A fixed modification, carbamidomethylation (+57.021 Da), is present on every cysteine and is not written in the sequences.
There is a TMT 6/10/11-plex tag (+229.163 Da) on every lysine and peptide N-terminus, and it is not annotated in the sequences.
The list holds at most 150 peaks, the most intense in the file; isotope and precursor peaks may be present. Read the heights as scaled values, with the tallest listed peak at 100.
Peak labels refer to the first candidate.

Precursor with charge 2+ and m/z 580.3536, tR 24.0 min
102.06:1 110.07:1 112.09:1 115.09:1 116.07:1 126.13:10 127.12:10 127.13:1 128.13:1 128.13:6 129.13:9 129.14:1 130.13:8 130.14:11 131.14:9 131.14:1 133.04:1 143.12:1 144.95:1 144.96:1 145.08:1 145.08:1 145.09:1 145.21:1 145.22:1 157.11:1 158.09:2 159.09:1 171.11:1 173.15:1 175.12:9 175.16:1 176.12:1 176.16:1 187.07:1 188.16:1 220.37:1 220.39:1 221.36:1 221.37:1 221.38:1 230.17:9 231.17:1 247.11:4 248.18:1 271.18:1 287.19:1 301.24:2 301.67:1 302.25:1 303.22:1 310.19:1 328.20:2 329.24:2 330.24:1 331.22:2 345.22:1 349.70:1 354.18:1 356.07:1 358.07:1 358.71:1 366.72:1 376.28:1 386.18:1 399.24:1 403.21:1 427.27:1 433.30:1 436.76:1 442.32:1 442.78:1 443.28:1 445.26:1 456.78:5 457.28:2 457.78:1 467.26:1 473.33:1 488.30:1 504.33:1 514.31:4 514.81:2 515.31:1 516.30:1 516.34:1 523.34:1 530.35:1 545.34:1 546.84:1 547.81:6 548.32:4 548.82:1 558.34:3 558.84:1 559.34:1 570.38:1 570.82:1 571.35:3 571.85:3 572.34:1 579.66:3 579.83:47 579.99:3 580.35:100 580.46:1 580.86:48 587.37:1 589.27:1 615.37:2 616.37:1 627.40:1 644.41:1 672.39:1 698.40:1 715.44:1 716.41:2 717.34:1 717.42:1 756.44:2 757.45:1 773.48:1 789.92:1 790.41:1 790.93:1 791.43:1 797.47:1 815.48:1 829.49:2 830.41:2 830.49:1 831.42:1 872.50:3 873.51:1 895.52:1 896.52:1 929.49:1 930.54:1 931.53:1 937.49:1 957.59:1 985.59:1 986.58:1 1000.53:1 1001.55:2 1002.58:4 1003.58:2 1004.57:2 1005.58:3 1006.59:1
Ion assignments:
| m/z | ion |
|---|---|
| 175.12 | y1 |
| 345.22 | y3 |
| 545.34 | y5 |
| 644.41 | y6 |
| 715.44 | y7 |
| 829.49 | y8 |
| 331.22 | b1 |
| 445.26 | b2 |
| 516.30 | b3 |
| 615.37 | b4 |
| 716.41 | b5 |
| 815.48 | b6 |
| 872.50 | b7 |
| 985.59 | b8 |
| 157.11 | y1-H2O |
| 158.09 | y1-NH3 |
| 271.18 | y2-NH3 |
| 328.20 | y3-NH3 |
| 427.27 | y4-NH3 |
| 698.40 | b5-H2O |
| 797.47 | b6-H2O |
| 303.22 | a1 |
| 488.30 | a3 |
| 587.37 | a4 |
| 957.59 | a8 |
| 571.35 | prec-H2O^2+ |
| 580.35 | prec^2+ |
| 112.09 | immonium R-NH3 |
| 230.17 | cleaved tag |
| 126.13 | tag reporter |
| 127.12 | tag reporter |
| 127.13 | tag reporter |
| 128.13 | tag reporter |
| 128.13 | tag reporter |
| 129.13 | tag reporter |
| 129.14 | tag reporter |
| 130.13 | tag reporter |
| 130.14 | tag reporter |
| 131.14 | tag reporter |
| 131.14 | tag reporter |
| 176.12 | y1 isotope |
| 231.17 | cleaved tag isotope |
| 571.85 | prec-H2O^2+ isotope |
| 580.86 | prec^2+ isotope |
| 616.37 | b4 isotope |
| 717.42 | b5 isotope |
| 830.49 | y8 isotope |
| 873.51 | b7 isotope |
Suggested sequence: TNAVTVGLR - 99%
Mods: only the fixed ones
Molecular formula: C47[13C]4H91N14[15N]O15
Mass error: +0.2 ppm
Intensity explained: 63%
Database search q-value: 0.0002
Order not shown by the fragments: none

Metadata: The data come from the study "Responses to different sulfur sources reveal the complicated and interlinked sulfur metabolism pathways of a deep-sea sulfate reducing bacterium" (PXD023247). Sample: Oceanidesulfovibrio marinus. Protease: trypsin. The fragmentation method was HCD, and the measurements were made on Q Exactive Plus.